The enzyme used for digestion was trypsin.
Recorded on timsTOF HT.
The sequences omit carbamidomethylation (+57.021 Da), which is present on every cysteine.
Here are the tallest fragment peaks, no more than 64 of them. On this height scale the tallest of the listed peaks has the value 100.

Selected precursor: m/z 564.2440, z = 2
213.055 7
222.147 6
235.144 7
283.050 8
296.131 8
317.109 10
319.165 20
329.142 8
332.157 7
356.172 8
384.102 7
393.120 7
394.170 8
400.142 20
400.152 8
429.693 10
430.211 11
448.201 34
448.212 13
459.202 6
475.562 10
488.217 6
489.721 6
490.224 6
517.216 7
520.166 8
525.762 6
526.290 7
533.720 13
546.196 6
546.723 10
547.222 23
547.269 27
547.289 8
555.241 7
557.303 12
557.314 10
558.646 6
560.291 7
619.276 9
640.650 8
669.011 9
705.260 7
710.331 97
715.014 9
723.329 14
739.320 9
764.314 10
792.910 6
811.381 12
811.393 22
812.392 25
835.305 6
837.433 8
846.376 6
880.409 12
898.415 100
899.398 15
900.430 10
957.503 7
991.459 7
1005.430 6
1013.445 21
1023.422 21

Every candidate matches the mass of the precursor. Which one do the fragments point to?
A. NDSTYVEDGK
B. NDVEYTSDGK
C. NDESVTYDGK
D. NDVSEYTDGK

Candidate A. b and y ions with a match: 8 for A, 4 for B, 3 for C and 4 for D.

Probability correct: 0.99
Interpreted peaks:
898.415 y8
710.331 y6
448.201 y4
547.269 y5
1013.445 y9
400.142 b4-H2O
319.165 y3
880.409 y8-H2O
811.381 y7
317.109 b3
555.241 parent-H2O^2
213.055 b2-NH3